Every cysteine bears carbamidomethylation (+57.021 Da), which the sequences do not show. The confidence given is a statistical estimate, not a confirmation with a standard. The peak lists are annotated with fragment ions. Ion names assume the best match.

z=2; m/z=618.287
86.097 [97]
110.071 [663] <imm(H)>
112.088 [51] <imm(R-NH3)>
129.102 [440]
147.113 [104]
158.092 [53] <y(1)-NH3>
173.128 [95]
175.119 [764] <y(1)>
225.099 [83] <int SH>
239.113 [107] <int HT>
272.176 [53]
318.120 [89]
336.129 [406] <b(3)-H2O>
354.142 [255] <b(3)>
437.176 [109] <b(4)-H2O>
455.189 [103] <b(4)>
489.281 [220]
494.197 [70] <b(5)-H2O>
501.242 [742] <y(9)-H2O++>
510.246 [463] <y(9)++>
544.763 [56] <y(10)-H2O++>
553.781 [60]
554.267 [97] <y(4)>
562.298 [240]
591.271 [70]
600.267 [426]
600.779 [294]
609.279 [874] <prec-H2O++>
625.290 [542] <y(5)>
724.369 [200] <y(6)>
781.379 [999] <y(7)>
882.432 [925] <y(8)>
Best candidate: ESHTGVAYTDR
Conf.: 99%
Mods: none
Chemical formula: C51H78N16O20
Explained intensity: 78%
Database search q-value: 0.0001
Precursor neutral mass: 1234.559 Da
Stretches of unproven order: E1-S2, Y8-D10

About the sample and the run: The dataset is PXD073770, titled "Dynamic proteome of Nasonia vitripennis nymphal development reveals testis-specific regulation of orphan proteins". The analysed material came from Nasonia vitripennis. Peptides were produced with trypsin as the protease. Data were collected on Q Exactive HF.